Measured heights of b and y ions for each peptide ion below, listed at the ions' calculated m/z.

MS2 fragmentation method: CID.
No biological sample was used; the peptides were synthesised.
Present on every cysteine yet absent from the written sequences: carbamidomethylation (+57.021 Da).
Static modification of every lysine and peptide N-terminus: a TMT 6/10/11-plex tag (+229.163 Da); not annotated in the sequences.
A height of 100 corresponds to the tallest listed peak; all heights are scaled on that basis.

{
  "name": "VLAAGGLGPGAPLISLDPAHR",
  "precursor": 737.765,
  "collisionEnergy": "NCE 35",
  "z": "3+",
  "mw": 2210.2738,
  "peaks": [
  {"mz": 312.18, "ab": 2, "ion": "y2"},
  {"mz": 329.24, "ab": 1, "ion": "b1"},
  {"mz": 383.21, "ab": 1, "ion": "y3"},
  {"mz": 398.21, "ab": 2, "ion": "y7++"},
  {"mz": 442.32, "ab": 3, "ion": "b2"},
  {"mz": 454.75, "ab": 6, "ion": "y8++"},
  {"mz": 480.27, "ab": 68, "ion": "y4"},
  {"mz": 511.29, "ab": 33, "ion": "y9++"},
  {"mz": 513.36, "ab": 5, "ion": "b3"},
  {"mz": 559.82, "ab": 53, "ion": "y10++"},
  {"mz": 584.40, "ab": 7, "ion": "b4"},
  {"mz": 595.29, "ab": 24, "ion": "y5"},
  {"mz": 623.85, "ab": 5, "ion": "y12++"},
  {"mz": 641.42, "ab": 7, "ion": "b5"},
  {"mz": 672.38, "ab": 50, "ion": "y13++"},
  {"mz": 698.44, "ab": 31, "ion": "b6"},
  {"mz": 700.89, "ab": 31, "ion": "y14++"},
  {"mz": 708.38, "ab": 16, "ion": "y6"},
  {"mz": 757.43, "ab": 7, "ion": "y15++"},
  {"mz": 785.94, "ab": 6, "ion": "y16++"},
  {"mz": 795.41, "ab": 41, "ion": "y7"},
  {"mz": 811.52, "ab": 66, "ion": "b7"},
  {"mz": 814.45, "ab": 1, "ion": "y17++"},
  {"mz": 849.97, "ab": 5, "ion": "y18++"},
  {"mz": 868.55, "ab": 74, "ion": "b8"},
  {"mz": 885.49, "ab": 2, "ion": "y19++"},
  {"mz": 908.49, "ab": 21, "ion": "y8"},
  {"mz": 942.03, "ab": 2, "ion": "y20++"},
  {"mz": 1019.09, "ab": 15, "ion": "b20++"},
  {"mz": 1021.58, "ab": 6, "ion": "y9"},
  {"mz": 1022.62, "ab": 8, "ion": "b10"},
  {"mz": 1093.66, "ab": 64, "ion": "b11"},
  {"mz": 1118.63, "ab": 100, "ion": "y10"},
  {"mz": 1189.67, "ab": 3, "ion": "y11"},
  {"mz": 1190.71, "ab": 2, "ion": "b12"},
  {"mz": 1246.69, "ab": 4, "ion": "y12"},
  {"mz": 1303.79, "ab": 3, "ion": "b13"},
  {"mz": 1343.74, "ab": 4, "ion": "y13"},
  {"mz": 1400.76, "ab": 1, "ion": "y14"},
  {"mz": 1416.88, "ab": 1, "ion": "b14"}
]
}

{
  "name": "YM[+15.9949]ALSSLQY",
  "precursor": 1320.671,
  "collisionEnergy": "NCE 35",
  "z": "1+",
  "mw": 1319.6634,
  "peaks": [
  {"mz": 393.23, "ab": 2, "ion": "b1"},
  {"mz": 540.27, "ab": 3, "ion": "b2"},
  {"mz": 611.31, "ab": 8, "ion": "b3"},
  {"mz": 724.39, "ab": 14, "ion": "b4"},
  {"mz": 811.42, "ab": 13, "ion": "b5"},
  {"mz": 898.45, "ab": 14, "ion": "b6"},
  {"mz": 928.44, "ab": 2, "ion": "y8"},
  {"mz": 1011.54, "ab": 34, "ion": "b7"},
  {"mz": 1139.60, "ab": 100, "ion": "b8"}
]
}

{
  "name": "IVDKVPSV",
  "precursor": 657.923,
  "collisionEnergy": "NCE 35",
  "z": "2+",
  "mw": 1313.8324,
  "peaks": [
  {"mz": 302.17, "ab": 5, "ion": "y3"},
  {"mz": 343.25, "ab": 14, "ion": "b1"},
  {"mz": 442.32, "ab": 7, "ion": "b2"},
  {"mz": 457.81, "ab": 47, "ion": "b4++"},
  {"mz": 507.34, "ab": 100, "ion": "b5++"},
  {"mz": 555.87, "ab": 9, "ion": "b6++"},
  {"mz": 557.35, "ab": 51, "ion": "b3"},
  {"mz": 599.38, "ab": 23, "ion": "b7++"},
  {"mz": 758.50, "ab": 40, "ion": "y5"},
  {"mz": 873.52, "ab": 11, "ion": "y6"},
  {"mz": 914.61, "ab": 5, "ion": "b4"},
  {"mz": 972.59, "ab": 21, "ion": "y7"},
  {"mz": 1013.68, "ab": 12, "ion": "b5"}
]
}

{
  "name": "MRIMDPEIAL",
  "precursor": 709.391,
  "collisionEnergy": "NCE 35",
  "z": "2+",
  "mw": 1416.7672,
  "peaks": [
  {"mz": 316.22, "ab": 2, "ion": "y3"},
  {"mz": 438.74, "ab": 100, "ion": "b5++"},
  {"mz": 487.26, "ab": 1, "ion": "b6++"},
  {"mz": 517.31, "ab": 1, "ion": "b2"},
  {"mz": 542.32, "ab": 34, "ion": "y5"},
  {"mz": 551.78, "ab": 46, "ion": "b7++"},
  {"mz": 608.33, "ab": 38, "ion": "b8++"},
  {"mz": 630.40, "ab": 3, "ion": "b3"},
  {"mz": 643.84, "ab": 52, "ion": "b9++"},
  {"mz": 761.44, "ab": 3, "ion": "b4"},
  {"mz": 876.46, "ab": 86, "ion": "b5"},
  {"mz": 1102.56, "ab": 9, "ion": "b7"},
  {"mz": 1215.64, "ab": 5, "ion": "b8"}
]
}